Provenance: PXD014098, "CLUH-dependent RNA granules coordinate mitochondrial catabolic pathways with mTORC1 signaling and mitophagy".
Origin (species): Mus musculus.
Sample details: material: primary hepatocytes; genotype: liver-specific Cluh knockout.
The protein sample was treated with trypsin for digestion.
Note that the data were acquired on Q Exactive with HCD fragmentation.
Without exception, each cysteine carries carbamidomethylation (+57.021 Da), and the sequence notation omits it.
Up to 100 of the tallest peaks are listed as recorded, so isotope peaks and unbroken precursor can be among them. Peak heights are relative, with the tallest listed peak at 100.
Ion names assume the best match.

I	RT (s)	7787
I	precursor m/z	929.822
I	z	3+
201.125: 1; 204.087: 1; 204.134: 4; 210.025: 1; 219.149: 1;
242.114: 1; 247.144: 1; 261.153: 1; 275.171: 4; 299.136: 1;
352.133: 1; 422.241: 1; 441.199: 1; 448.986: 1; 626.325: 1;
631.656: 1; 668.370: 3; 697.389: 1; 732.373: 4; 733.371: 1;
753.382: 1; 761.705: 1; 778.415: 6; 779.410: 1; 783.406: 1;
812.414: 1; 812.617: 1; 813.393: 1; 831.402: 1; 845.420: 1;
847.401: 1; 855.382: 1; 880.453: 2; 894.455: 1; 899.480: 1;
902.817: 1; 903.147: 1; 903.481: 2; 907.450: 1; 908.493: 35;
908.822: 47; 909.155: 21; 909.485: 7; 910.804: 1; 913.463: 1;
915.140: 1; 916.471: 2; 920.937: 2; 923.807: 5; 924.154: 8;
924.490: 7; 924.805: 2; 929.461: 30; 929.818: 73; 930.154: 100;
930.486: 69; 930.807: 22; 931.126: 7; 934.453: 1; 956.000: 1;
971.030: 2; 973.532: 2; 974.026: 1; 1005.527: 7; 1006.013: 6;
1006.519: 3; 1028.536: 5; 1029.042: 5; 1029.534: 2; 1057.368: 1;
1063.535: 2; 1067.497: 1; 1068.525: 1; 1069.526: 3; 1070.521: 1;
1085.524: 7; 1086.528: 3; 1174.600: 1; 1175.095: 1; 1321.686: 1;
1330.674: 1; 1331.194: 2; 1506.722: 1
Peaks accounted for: 204.134 is y2 +GK, 275.171 is y3 +A, 422.241 is y4 +F, 778.415 is y8, 971.030 is y18^2, 1028.536 is y19^2 +D, 732.373 is b6, 847.401 is b7 +D, 956.000 is b16^2, 1005.527 is b17^2 +V, 668.370 is b6-CH4SO, 783.406 is b7-CH4SO, 1174.600 is b21-H2O^2, 908.493 is p-CH4SO^3, 923.807 is p-H2O^3, 924.154 is p-NH3^3, 929.818 is p^3, 733.371 is b6 iso1, 908.822 is p-CH4SO^3 iso1, 909.155 is p-CH4SO^3 iso2, 909.485 is p-CH4SO^3 iso3, 924.490 is p-NH3^3 iso1, 930.154 is p^3 iso1, 930.486 is p^3 iso2, 1029.042 is y19^2 iso1, 1175.095 is b21-H2O^2 iso1
Assignment: VM(ox)RTIDDRIVHELNTTVPTASFAGK (strong)
Theoretical neutral mass: 2786.4385 Da; Share of listed intensity explained: 75%; Bond coverage: 7 of 24; Species: Mus musculus; Neutral mass: 2786.444 Da